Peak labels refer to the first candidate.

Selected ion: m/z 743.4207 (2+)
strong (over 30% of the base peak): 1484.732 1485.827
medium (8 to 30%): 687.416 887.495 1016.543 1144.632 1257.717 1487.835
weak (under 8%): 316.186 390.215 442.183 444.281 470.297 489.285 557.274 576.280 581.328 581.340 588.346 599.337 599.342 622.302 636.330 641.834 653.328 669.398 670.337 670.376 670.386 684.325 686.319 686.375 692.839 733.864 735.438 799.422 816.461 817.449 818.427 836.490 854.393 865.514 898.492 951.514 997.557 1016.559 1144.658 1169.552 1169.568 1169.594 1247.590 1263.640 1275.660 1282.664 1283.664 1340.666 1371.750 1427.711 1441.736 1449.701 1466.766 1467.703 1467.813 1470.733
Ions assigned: 390.215: y_4, 470.297: b_4, 489.285: y_5, 581.328: b_5-H2O, 588.346: y_6, 599.342: b_5, 669.398: y_7-H2O, 670.376: b_6, 670.386: y_7-NH3, 687.416: y_7, 799.422: b_7, 816.461: y_8, 887.495: y_9, 898.492: b_8, 997.557: b_9, 1016.543: y_10, 1144.632: y_11, 1257.717: y_12, 1485.827: precursor
Rank 1: LDLKEAEVVVSAGR - 0.99
PTMs: none
Elemental formula: C64H112N18O22
Calculated monoisotopic mass: 1484.8199 Da
Precursor error: +4.7 ppm
Matched intensity: 53%
Neutral mass: 1484.827 Da

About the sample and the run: This one is from Chryseobacterium nematophagum. The peptides result from digestion with trypsin. The instrument was timsTOF HT.